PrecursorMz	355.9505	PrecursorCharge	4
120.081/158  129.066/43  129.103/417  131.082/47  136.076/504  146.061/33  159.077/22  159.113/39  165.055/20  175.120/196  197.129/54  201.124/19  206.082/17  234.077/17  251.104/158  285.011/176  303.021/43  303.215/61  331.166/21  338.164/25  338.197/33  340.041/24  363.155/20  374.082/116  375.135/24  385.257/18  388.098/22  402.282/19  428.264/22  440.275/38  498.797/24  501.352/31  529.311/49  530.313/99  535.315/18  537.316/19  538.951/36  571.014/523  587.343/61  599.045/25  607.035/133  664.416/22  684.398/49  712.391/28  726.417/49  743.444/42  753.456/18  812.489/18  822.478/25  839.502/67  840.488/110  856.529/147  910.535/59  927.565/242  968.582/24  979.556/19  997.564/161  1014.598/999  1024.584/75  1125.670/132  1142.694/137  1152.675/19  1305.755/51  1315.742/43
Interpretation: DYKSALRFHKR - 0.99
PTMs: none; Chemical formula: C64H101N21O16; Precursor mass error: -0.4 ppm; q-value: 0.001; Species: Homo sapiens; Measured neutral mass: 1419.773 Da; Residues whose order the peaks leave open: none
Marked peaks: 120.081 is F immonium, 131.082 is SA-28 internal, 136.076 is Y immonium, 159.077 is SA internal, 175.120 is y1, 251.104 is a2, 303.215 is y2, 331.166 is b6-17^2, 428.264 is SALR internal, 440.275 is y3, 498.797 is y8-18^2, 587.343 is y4, 726.417 is y5-17, 743.444 is y5, 839.502 is y6-17, 856.529 is y6, 910.535 is y7-17, 927.565 is y7, 997.564 is y8-17, 1014.598 is y8, 1125.670 is y9-17, 1142.694 is y9, 1305.755 is y10

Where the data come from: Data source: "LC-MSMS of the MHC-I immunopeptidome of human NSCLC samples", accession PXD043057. The sample was obtained from Homo sapiens. Conditions of this sample: material: lung tumor tissue; clinical group: non-small cell lung carcinoma; extract: MHC class I immunoprecipitation (W6/32), eluted peptides. There was no protease digestion in this experiment. Instrument = orbitrap.